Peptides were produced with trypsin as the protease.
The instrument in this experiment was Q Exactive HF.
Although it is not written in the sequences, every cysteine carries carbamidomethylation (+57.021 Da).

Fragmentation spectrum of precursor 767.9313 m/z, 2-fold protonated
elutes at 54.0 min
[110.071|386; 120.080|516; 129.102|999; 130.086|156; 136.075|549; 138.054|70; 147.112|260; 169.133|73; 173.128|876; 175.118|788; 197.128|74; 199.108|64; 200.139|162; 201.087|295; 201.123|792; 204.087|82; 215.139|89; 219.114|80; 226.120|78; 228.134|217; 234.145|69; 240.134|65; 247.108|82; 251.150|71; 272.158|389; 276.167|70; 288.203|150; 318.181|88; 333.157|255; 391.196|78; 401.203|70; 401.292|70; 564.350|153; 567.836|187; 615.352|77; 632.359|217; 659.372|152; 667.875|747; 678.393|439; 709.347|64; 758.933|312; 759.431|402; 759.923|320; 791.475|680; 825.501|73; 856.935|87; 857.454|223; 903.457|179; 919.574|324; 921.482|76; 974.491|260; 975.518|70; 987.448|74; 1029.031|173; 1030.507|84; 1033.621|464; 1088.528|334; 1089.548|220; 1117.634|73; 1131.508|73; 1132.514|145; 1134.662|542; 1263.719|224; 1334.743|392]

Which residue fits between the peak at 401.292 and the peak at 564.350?
The peaks are 163.058 apart, matching tyrosine (Y) with residue mass 163.063.

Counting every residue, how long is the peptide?
13 residues long.

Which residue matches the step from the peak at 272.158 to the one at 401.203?
The gap is 129.045, which matches glutamate (E), residue mass 129.043.

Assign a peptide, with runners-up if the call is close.
SLAETNKLNYILR (0.99)

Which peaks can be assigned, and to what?
175.118 (y1), 288.203 (y2), 401.292 (y3), 564.350 (y4), 678.393 (y5), 791.475 (y6), 919.574 (y7), 1033.621 (y8), 1134.662 (y9), 567.836 (y9++), 1263.719 (y10), 632.359 (y10++), 1334.743 (y11), 667.875 (y11++), 201.123 (b2), 272.158 (b3), 401.203 (b4), 1117.634 (y9-NH3), 173.128 (a2), 758.933 (p-H2O++), 200.139 (internal LN-CO), 201.087 (internal AE), 228.134 (internal LN), 391.196 (internal LNY), 136.075 (imm Y), 759.431 (p-H2O++ 13C)
Apparently also in the isolation window: FANLNANEAAEITR/2 at m/z 767.39, with 219.114 (b2), 276.167 (y2), 333.157 (b3), 903.457 (y8), 974.491 (y9), 1088.528 (y10)